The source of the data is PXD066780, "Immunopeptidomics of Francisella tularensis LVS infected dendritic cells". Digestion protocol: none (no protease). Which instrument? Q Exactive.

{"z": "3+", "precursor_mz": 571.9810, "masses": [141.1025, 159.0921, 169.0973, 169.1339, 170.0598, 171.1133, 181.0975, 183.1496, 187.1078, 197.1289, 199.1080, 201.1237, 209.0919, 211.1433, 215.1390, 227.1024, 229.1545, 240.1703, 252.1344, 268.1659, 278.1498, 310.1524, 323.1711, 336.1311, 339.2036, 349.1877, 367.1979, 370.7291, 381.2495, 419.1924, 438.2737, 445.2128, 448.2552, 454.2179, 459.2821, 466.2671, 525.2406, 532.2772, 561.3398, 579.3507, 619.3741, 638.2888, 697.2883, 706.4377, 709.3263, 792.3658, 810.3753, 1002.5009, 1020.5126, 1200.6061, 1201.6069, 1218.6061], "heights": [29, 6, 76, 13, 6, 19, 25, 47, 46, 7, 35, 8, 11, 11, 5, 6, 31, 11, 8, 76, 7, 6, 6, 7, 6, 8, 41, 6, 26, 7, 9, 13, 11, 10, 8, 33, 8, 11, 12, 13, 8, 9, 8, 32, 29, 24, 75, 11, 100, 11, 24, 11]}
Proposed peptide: GDLSQHATPLPTPAVLP (high)
Molecular formula: C77H124N20O24
Precursor mass error: +6.7 ppm
Explained intensity: 50%
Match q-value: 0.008
From protein: Target of Myb1 membrane trafficking protein (Tom1, O88746)
Species: Mus musculus
Precursor neutral mass: 1712.921 Da
Residues the ladder does not order: G1-H6, P11-T12, P13-V15, L16-P17
Marked peaks: y2-H2O+ at 211.1433; y2+ at 229.1545; int PAV at 268.1659; int HAT at 310.1524; int PTPA at 367.1979; y4-H2O+ at 381.2495; b9-H2O++ at 445.2128; b9++ at 454.2179; int PTPAV at 466.2671; y6-H2O+ at 579.3507; b6+ at 638.2888; b7+ at 709.3263; b8-H2O+ at 792.3658; b8+ at 810.3753; b10-H2O+ at 1002.5009; b10+ at 1020.5126; b12-H2O+ at 1200.6061; b12+ at 1218.6061